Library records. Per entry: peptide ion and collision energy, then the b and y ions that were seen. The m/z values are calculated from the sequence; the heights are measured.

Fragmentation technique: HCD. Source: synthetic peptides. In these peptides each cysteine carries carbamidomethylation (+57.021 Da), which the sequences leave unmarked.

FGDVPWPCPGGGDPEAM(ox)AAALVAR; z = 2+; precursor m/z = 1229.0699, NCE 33
320.1241 ... 999 (b3)
1115.5878 ... 929 (y11)
749.8696 ... 626 (y16 2+)
1498.7318 ... 427 (y16)
878.4113 ... 423 (y18 2+)
516.2453 ... 257 (b5)
1755.8153 ... 237 (y18)
1230.6147 ... 236 (y12)
246.1561 ... 189 (y2)
702.3246 ... 188 (b6)
175.1190 ... 185 (y1)
671.4199 ... 172 (y7)
529.3456 ... 164 (y5)
345.2245 ... 163 (y3)
419.1925 ... 162 (b4)
458.3085 ... 160 (y4)
600.3828 ... 152 (y6)
889.4924 ... 122 (y9)
205.0972 ... 89 (b2)
1401.6791 ... 74 (y15)
1019.9773 ... 69 (y20 2+)
1344.6576 ... 55 (y14)
818.4553 ... 50 (y8)
959.4080 ... 37 (b8)
971.4509 ... 37 (y19 2+)
799.3774 ... 35 (b7)

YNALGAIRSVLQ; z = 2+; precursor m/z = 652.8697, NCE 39
278.1135 ... 999 (b2)
843.5047 ... 405 (y8)
349.1506 ... 373 (b3)
147.0764 ... 256 (y1)
956.5887 ... 146 (y9)
1027.6259 ... 133 (y10)
260.1605 ... 108 (y2)
715.4461 ... 78 (y6)
786.4832 ... 57 (y7)
602.3621 ... 55 (y5)
1141.6688 ... 26 (y11)
946.5105 ... 16 (b9)
1045.5789 ... 16 (b10)
859.4785 ... 10 (b8)
1158.6630 ... 8 (b11)
446.2609 ... 5 (y4)
590.2933 ... 4 (b6)
462.2347 ... 3 (b4)
359.2289 ... 2 (y3)
422.2560 ... 2 (y8 2+)
523.2931 ... 1 (b10 2+)
358.2267 ... 1 (y6 2+)

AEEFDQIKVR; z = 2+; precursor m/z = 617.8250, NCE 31
201.0870 ... 999 (b2)
905.5203 ... 947 (y7)
1034.5629 ... 922 (y8)
758.4519 ... 903 (y6)
643.4250 ... 598 (y5)
517.7851 ... 589 (y8 2+)
402.2823 ... 443 (y3)
453.2638 ... 438 (y7 2+)
330.1296 ... 411 (b3)
582.3064 ... 319 (y9 2+)
515.3664 ... 314 (y4)
175.1190 ... 300 (y1)
274.1874 ... 257 (y2)
379.7296 ... 98 (y6 2+)
592.2249 ... 72 (b5)
720.2835 ... 57 (b6)
1060.5310 ... 57 (b9)
477.1980 ... 45 (b4)
322.2161 ... 45 (y5 2+)
833.3676 ... 42 (b7)
1163.6055 ... 36 (y9)

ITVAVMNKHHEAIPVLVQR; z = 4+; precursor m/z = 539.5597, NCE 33
515.3300 ... 999 (y4)
722.8901 ... 674 (b13 2+)
402.2459 ... 618 (y3)
711.4512 ... 402 (y6)
666.3481 ... 381 (b12 2+)
303.1775 ... 245 (y2)
356.2292 ... 227 (y6 2+)
614.3984 ... 175 (y5)
215.1390 ... 174 (b2)
175.1190 ... 155 (y1)
820.9507 ... 118 (b15 2+)
385.2445 ... 69 (b4)
630.8295 ... 67 (b11 2+)
618.3537 ... 55 (b17 3+)
681.3824 ... 55 (y18 3+)
771.4165 ... 55 (b14 2+)
258.1686 ... 46 (y4 2+)
921.5120 ... 43 (y16 2+)
1131.6091 ... 40 (b10)
836.4592 ... 39 (y14 2+)
314.2074 ... 33 (b3)
484.3130 ... 30 (b5)
647.6999 ... 27 (y17 3+)
201.6266 ... 26 (y3 2+)
877.4927 ... 26 (b16 2+)
770.9390 ... 20 (y13 2+)
614.6771 ... 19 (y16 3+)
895.5724 ... 17 (y8)
885.9934 ... 17 (y15 2+)
581.3406 ... 15 (y10 2+)
1024.6150 ... 13 (y9)
649.8701 ... 13 (y11 2+)
729.3964 ... 12 (b7)
482.2625 ... 10 (b13 3+)
514.6134 ... 8 (b14 3+)
444.5678 ... 8 (b12 3+)

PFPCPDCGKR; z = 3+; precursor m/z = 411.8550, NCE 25
495.2182 ... 999 (y8 2+)
732.3458 ... 584 (y6)
245.1284 ... 204 (b2)
446.6918 ... 164 (y7 2+)
568.7524 ... 158 (y9 2+)
520.2661 ... 89 (y4)
366.6765 ... 82 (y6 2+)
892.3764 ... 60 (y7)
260.6367 ... 60 (y4 2+)
175.1190 ... 36 (y1)
635.2930 ... 25 (y5)
502.2119 ... 24 (b4)
360.2354 ... 21 (y3)
714.2916 ... 6 (b6)

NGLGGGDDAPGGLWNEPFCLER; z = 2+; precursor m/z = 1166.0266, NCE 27
1574.7421 ... 999 (y13)
821.3975 ... 681 (y6)
1250.5623 ... 399 (y9)
787.8746 ... 313 (y13 2+)
1064.4829 ... 220 (y8)
757.3111 ... 163 (b9)
950.4400 ... 160 (y7)
175.1190 ... 142 (y1)
1023.9523 ... 133 (y19 2+)
285.1557 ... 129 (b3)
1645.7792 ... 119 (y14)
1081.4908 ... 97 (b13)
1477.6892 ... 94 (y12)
1420.6678 ... 93 (y11)
686.2740 ... 74 (b8)
417.2456 ... 58 (y3)
577.2762 ... 57 (y4)
995.4416 ... 47 (y18 2+)
1510.6558 ... 46 (b16)
304.1616 ... 45 (y2)
1109.0051 ... 41 (y21 2+)
1363.6464 ... 41 (y10)
1267.5702 ... 38 (b14)
571.2471 ... 34 (b7)
172.0717 ... 31 (b2)

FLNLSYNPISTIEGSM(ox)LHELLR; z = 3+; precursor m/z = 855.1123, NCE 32
375.2027 ... 999 (b3)
261.1598 ... 829 (b2)
1200.6041 ... 750 (y10)
856.4560 ... 748 (y15 2+)
1501.7679 ... 591 (y13)
1071.5615 ... 587 (y9)
667.3886 ... 460 (y5)
175.1190 ... 383 (y1)
1313.6882 ... 302 (y11)
530.3297 ... 219 (y4)
600.8057 ... 188 (y10 2+)
780.4727 ... 159 (y6)
288.2030 ... 138 (y2)

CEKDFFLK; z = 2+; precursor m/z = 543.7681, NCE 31
147.1128 ... 999 (y1)
797.4556 ... 667 (y6)
827.3392 ... 648 (b6)
260.1969 ... 497 (y2)
669.3607 ... 453 (y5)
554.3337 ... 391 (y4)
533.2025 ... 341 (b4)
680.2708 ... 336 (b5)
290.0805 ... 296 (b2)
940.4233 ... 279 (b7)
926.4982 ... 164 (y7)
407.2653 ... 148 (y3)
399.2314 ... 70 (y6 2+)
418.1755 ... 53 (b3)
414.1733 ... 52 (b6 2+)
463.7527 ... 29 (y7 2+)
340.6391 ... 15 (b5 2+)

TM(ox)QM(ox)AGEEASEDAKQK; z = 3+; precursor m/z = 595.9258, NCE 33
596.2780 ... 999 (y11 2+)
805.4050 ... 592 (y7)
876.4421 ... 403 (y8)
249.0903 ... 325 (b2)
769.3436 ... 307 (y14 2+)
705.3143 ... 287 (y13 2+)
147.1128 ... 274 (y1)
589.3304 ... 241 (y5)
781.2855 ... 221 (b7)
438.7247 ... 219 (y8 2+)
1005.4847 ... 195 (y9)
652.2429 ... 184 (b6)
524.1843 ... 181 (b4)
474.3035 ... 163 (y4)
631.7966 ... 134 (y12 2+)

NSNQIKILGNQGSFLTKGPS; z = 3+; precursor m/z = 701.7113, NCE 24
893.4727 ... 999 (y9)
203.1026 ... 987 (y2)
605.8306 ... 786 (b11 2+)
489.2667 ... 776 (y5)
602.3508 ... 769 (y6)
749.4192 ... 681 (y7)
951.5258 ... 545 (y18 2+)
634.3413 ... 509 (b12 2+)
836.4512 ... 485 (y8)
202.0822 ... 405 (b2)
773.9330 ... 389 (y15 2+)
557.2678 ... 360 (b5)
444.1837 ... 342 (b4)
388.2191 ... 340 (y4)
798.4468 ... 332 (b7)
830.4750 ... 331 (y16 2+)
911.5309 ... 286 (b8)
260.1241 ... 282 (y3)
596.8015 ... 246 (y12 2+)
511.2693 ... 227 (y10 2+)
677.8573 ... 223 (b13 2+)
951.0156 ... 220 (b18 2+)
541.8013 ... 216 (b10 2+)
653.3435 ... 187 (y13 2+)
968.5524 ... 167 (b9)
685.3628 ... 142 (b6)
1082.5953 ... 139 (b10)
751.3915 ... 136 (b14 2+)
568.2908 ... 110 (y11 2+)
1192.5957 ... 95 (y12)
316.1252 ... 87 (b3)
1021.5313 ... 86 (y10)
375.2133 ... 85 (y7 2+)
922.5049 ... 77 (b17 2+)
447.2400 ... 71 (y9 2+)
456.2691 ... 60 (b8 2+)
399.7271 ... 58 (b7 2+)
709.8856 ... 55 (y14 2+)
1210.6538 ... 47 (b11)
807.9335 ... 47 (b15 2+)
858.4574 ... 46 (b16 2+)
106.0499 ... 32 (y1)

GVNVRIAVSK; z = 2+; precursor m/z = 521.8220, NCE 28
809.4992 ... 999 (b8)
234.1448 ... 716 (y2)
896.5312 ... 438 (b9)
710.4308 ... 322 (b7)
147.1128 ... 322 (y1)
886.5469 ... 248 (y8)
443.7771 ... 216 (y8 2+)
333.2133 ... 141 (y3)
157.0972 ... 106 (b2)
673.4355 ... 81 (y6)
526.3096 ... 75 (b5)
271.1401 ... 61 (b3)
639.3937 ... 60 (b6)
404.2504 ... 59 (y4)
517.3344 ... 58 (y5)
772.5040 ... 55 (y7)
355.7190 ... 47 (b7 2+)
405.2532 ... 39 (b8 2+)
493.3113 ... 37 (y9 2+)
448.7693 ... 33 (b9 2+)
386.7556 ... 15 (y7 2+)
370.2085 ... 14 (b4)

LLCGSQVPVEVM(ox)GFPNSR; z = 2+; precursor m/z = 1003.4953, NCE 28
1248.6041 ... 999 (y11)
758.3865 ... 248 (b7)
473.2467 ... 238 (y4)
1347.6726 ... 107 (y12)
659.3181 ... 95 (b6)
824.3719 ... 70 (y7)
677.3365 ... 66 (y6)
387.2061 ... 60 (b3)
1052.4829 ... 60 (y9)
923.4404 ... 56 (y8)
890.4113 ... 34 (y16 2+)
624.8057 ... 31 (y11 2+)
1619.7847 ... 22 (y15)
531.2595 ... 21 (b5)
1475.7311 ... 20 (y13)
227.1754 ... 19 (b2)
620.3151 ... 17 (y5)
1151.5514 ... 16 (y10)
444.2275 ... 15 (b4)
954.5077 ... 15 (b9)
1182.6188 ... 15 (b11)
1083.5503 ... 14 (b10)
175.1190 ... 13 (y1)
674.3399 ... 11 (y12 2+)
1533.7440 ... 11 (b14)
262.1510 ... 11 (y2)
855.4393 ... 7 (b8)
1562.7632 ... 6 (y14)
1329.6542 ... 5 (b12)
376.1939 ... 4 (y3)

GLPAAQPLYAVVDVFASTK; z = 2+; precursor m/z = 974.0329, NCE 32
1409.7675 ... 999 (y13)
268.1656 ... 403 (b3)
410.2398 ... 391 (b5)
866.4618 ... 291 (y8)
652.3665 ... 289 (y6)
553.2980 ... 288 (y5)
1036.5674 ... 270 (y10)
767.3934 ... 243 (y7)
339.2027 ... 234 (b4)
1199.6306 ... 211 (y11)
965.5302 ... 203 (y9)
406.2296 ... 160 (y4)
335.1925 ... 154 (y3)
538.2984 ... 146 (b6)
147.1128 ... 94 (y1)
888.9802 ... 85 (y17 2+)
1312.7147 ... 76 (y12)
248.1605 ... 65 (y2)
1608.8632 ... 58 (y15)
171.1128 ... 53 (b2)
705.3874 ... 44 (y13 2+)
911.4985 ... 40 (b9)
1537.8260 ... 38 (y14)
635.3511 ... 22 (b7)
1679.9003 ... 19 (y16)

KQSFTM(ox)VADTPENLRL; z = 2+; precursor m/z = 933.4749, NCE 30
842.4730 ... 999 (y7)
1028.5371 ... 635 (y9)
741.4254 ... 515 (y6)
1127.6055 ... 356 (y10)
957.5000 ... 338 (y8)
1024.4768 ... 297 (b9)
257.1608 ... 164 (b2)
838.4128 ... 137 (b7)
515.3300 ... 133 (y4)
1375.6886 ... 130 (y12)
1274.6409 ... 119 (y11)
869.4274 ... 114 (y15 2+)
1125.5245 ... 109 (b10)
592.3090 ... 94 (b5)
491.2613 ... 92 (b4)
909.4499 ... 87 (b8)
288.2030 ... 80 (y2)
344.1928 ... 77 (b3)
401.2871 ... 67 (y3)
739.3444 ... 55 (b6)